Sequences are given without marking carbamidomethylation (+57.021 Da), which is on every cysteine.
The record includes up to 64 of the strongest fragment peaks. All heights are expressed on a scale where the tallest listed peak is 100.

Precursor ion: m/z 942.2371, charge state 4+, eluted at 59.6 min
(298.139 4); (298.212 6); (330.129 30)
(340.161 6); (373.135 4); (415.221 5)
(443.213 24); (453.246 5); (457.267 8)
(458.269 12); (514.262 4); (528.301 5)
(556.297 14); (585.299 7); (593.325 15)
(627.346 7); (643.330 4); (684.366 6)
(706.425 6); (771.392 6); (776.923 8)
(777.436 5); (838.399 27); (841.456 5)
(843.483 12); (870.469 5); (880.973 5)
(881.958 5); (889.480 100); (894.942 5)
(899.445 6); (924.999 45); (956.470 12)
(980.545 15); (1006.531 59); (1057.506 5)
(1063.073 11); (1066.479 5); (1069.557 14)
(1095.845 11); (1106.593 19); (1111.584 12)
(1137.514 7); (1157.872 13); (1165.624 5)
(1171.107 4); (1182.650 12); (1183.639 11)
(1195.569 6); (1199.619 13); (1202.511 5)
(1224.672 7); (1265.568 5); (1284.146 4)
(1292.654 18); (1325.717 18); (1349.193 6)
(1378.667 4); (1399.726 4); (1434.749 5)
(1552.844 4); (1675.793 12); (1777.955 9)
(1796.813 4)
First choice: AEEILSQQGLIGEGESLYAPQNITLMHHLYAALR
Probability correct: 99%
Mass error: -0.1 ppm
From protein: Protein translocase subunit SecA (secA, Q0K6N3)
Protein's organism: Cupriavidus necator
Residues whose order the peaks leave open: A1-E3, G12-E13, P20-Q21, N22-I23, L29-R34
Peak assignments:
(298.139 4) (?); (298.212 6) (?); (330.129 30) (b(3))
(340.161 6) (int PQN); (373.135 4) (int GEGE); (415.221 5) (a(4))
(443.213 24) (b(4)); (453.246 5) (int PQNI); (457.267 8) (?)
(458.269 12) (?); (514.262 4) (?); (528.301 5) (a(5))
(556.297 14) (b(5)); (585.299 7) (?); (593.325 15) (y(15)^3)
(627.346 7) (?); (643.330 4) (b(6)); (684.366 6) (?)
(706.425 6) (y(6)); (771.392 6) (b(7)); (776.923 8) (y(13)^2)
(777.436 5) (?); (838.399 27) (?); (841.456 5) (?)
(843.483 12) (y(7)); (870.469 5) (?); (880.973 5) (y(15)-NH3^2)
(881.958 5) (?); (889.480 100) (y(15)^2); (894.942 5) (?)
(899.445 6) (b(8)); (924.999 45) (y(16)^2); (956.470 12) (b(9))
(980.545 15) (y(8)); (1006.531 59) (y(17)^2); (1057.506 5) (?)
(1063.073 11) (y(18)^2); (1066.479 5) (?); (1069.557 14) (b(10))
(1095.845 11) (?); (1106.593 19) (y(19)^2); (1111.584 12) (y(9))
(1137.514 7) (?); (1157.872 13) (?); (1165.624 5) (?)
(1171.107 4) (y(20)^2); (1182.650 12) (?); (1183.639 11) (?)
(1195.569 6) (?); (1199.619 13) (y(21)^2); (1202.511 5) (?)
(1224.672 7) (y(10)); (1265.568 5) (?); (1284.146 4) (y(23)-NH3^2)
(1292.654 18) (y(23)^2); (1325.717 18) (y(11)); (1349.193 6) (y(24)^2)
(1378.667 4) (?); (1399.726 4) (?); (1434.749 5) (?)
(1552.844 4) (y(13)); (1675.793 12) (?); (1777.955 9) (y(15))
(1796.813 4) (?)

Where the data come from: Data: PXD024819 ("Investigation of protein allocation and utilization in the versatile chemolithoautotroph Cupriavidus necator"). The sample was prepared from Cupriavidus necator H16. Sample details: strain: H16 (DSM 428); genome: GCA_000009285.2; material: whole cells; setting: chemostat steady state; medium: minimal medium, ammonium limitation (fructose carbon source); dilution rate: 0.20 per hour. The protein sample was treated with trypsin for digestion. Instrument = Q Exactive HF; fragmentation = HCD.